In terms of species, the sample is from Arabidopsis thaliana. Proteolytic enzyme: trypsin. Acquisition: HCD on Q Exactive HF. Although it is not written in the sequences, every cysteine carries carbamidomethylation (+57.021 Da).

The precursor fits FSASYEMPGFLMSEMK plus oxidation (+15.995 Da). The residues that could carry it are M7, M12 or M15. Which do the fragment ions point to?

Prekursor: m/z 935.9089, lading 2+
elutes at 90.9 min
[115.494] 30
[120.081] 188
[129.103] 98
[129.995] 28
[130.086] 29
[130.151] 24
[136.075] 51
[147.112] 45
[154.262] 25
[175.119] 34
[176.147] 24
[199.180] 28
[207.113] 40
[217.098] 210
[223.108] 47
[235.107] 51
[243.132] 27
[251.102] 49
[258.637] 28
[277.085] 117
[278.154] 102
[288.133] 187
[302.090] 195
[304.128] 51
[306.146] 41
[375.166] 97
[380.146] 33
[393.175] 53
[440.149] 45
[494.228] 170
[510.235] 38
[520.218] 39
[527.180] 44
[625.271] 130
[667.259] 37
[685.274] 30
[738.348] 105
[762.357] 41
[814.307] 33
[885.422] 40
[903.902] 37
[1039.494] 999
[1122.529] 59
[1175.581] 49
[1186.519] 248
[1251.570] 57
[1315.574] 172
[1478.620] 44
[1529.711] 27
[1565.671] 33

M7, not M12, is consistent with y5 at 625.271, y6 at 738.348 and y9 at 1039.494. M7 fits y4 at 494.228, y5 at 625.271 and y9 at 1039.494; the alternative, M15, fails to. Site: M7. Peptide: FSASYEM[Oxidation]PGFLMSEMK.

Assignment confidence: very strong, 99%
Fragment matches: 120.081 (imm. F); 129.103 (y1-H2O); 130.086 (y1-NH3); 136.075 (imm. Y); 147.112 (y1); 207.113 (a2); 217.098 (b2-H2O); 223.108 (int. SY-CO); 235.107 (b2); 251.102 (int. SY); 277.085 (int. EM[Oxidation]); 278.154 (y2); 288.133 (b3-H2O); 306.146 (b3); 375.166 (b4-H2O); 380.146 (int. SYE); 393.175 (b4); 440.149 (int. YEM[Oxidation]); 494.228 (y4); 527.180 (int. SYEM[Oxidation]); 625.271 (y5); 685.274 (b6); 738.348 (y6); 814.307 (b7-H2O); 885.422 (y7); 903.902 (precursor-CH4SO^2); 1039.494 (y9); 1122.529 (y10-CH4SO); 1186.519 (y10); 1251.570 (y11-CH4SO); 1315.574 (y11); 1478.620 (y12); 1565.671 (y13)